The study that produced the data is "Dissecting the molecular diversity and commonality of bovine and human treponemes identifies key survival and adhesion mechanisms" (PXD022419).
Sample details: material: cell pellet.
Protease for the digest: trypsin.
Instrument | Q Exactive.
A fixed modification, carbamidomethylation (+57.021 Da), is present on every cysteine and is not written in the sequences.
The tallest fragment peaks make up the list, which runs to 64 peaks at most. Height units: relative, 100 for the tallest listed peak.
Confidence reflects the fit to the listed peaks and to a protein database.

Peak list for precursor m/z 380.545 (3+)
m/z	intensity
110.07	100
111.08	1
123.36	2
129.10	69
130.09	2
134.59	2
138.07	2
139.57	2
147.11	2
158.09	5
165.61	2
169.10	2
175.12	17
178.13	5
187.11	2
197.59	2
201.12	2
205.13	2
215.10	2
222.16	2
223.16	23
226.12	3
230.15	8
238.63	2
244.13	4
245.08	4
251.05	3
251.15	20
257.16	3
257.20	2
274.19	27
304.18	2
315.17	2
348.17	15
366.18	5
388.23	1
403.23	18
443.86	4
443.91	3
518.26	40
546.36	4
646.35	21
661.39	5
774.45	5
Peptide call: HLDKKDEVR
ID confidence: 0.99
Elemental formula: C48H82N16O16 | Intensity explained: 47% | Bonds covered: 7 of 8 | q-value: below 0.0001 | Observed mass: 1138.613 Da
Labelled peaks: [(518.26, "y4"), (274.19, "y2"), (223.16, "a2"), (646.35, "y5"), (251.15, "b2"), (403.23, "y3"), (175.12, "y1"), (348.17, "b3-H2O"), (774.45, "y6"), (366.18, "b3"), (158.09, "y1-NH3"), (245.08, "internal DE"), (244.13, "internal DK"), (257.16, "y2-NH3"), (315.17, "y5-NH3++"), (257.20, "internal KK"), (238.63, "b4-H2O++")]